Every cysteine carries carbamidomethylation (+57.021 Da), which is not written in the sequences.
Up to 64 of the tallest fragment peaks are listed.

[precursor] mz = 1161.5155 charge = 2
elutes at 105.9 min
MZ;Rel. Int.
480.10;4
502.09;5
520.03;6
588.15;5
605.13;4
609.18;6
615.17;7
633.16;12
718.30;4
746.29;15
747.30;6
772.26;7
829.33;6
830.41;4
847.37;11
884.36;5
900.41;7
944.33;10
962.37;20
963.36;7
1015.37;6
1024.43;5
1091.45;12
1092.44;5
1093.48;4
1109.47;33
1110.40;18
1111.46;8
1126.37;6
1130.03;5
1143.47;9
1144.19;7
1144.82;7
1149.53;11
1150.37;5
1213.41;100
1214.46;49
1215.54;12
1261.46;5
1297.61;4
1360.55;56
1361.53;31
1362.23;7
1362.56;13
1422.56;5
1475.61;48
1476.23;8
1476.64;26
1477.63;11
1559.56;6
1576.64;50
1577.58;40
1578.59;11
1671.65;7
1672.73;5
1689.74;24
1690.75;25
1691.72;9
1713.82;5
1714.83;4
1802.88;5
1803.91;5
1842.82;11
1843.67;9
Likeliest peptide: AGEFDILTDFPTDQYEWM[Oxidation]K [firm, 98%]
Modifications: oxidation on M18 | Calculated monoisotopic mass: 2321.0198 Da | Precursor error: -1.5 ppm | Bonds covered: 11 of 18 | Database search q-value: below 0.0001 | Order taken from the database: A1-D5, P11-T12, W17-K19
Ion assignments:
- y3, 480.10
- b5-18, 502.09
- b5, 520.03
- y4, 609.18
- b6-18, 615.17
- b6, 633.16
- a7, 718.30
- b7, 746.29
- b7+i, 747.30
- y5, 772.26
- b8-18, 829.33
- b8, 847.37
- y6, 900.41
- b9-18, 944.33
- b9, 962.37
- b9+i, 963.36
- y7, 1015.37
- b10-18, 1091.45
- b10-18+i, 1092.44
- b10, 1109.47
- b10+i, 1110.40
- y9, 1213.41
- y9+i, 1214.46
- y10, 1360.55
- y10+i, 1361.53
- b13, 1422.56
- y11, 1475.61
- y12-17, 1559.56
- y12, 1576.64
- y12+i, 1577.58
- y13-18, 1671.65
- y13, 1689.74
- y13+i, 1690.75
- b15, 1713.82
- b15+i, 1714.83
- y14, 1802.88
- y14+i, 1803.91
- b16, 1842.82
- b16+i, 1843.67

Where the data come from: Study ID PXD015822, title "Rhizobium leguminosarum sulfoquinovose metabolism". Derived from Rhizobium cf. leguminosarum. Experimental condition: material: whole cell lysate; treatment: sulfoquinovose. For digestion, trypsin was used. Setup: LTQ Orbitrap Elite, CID. The fragment scans are low resolution (about ±0.5 m/z).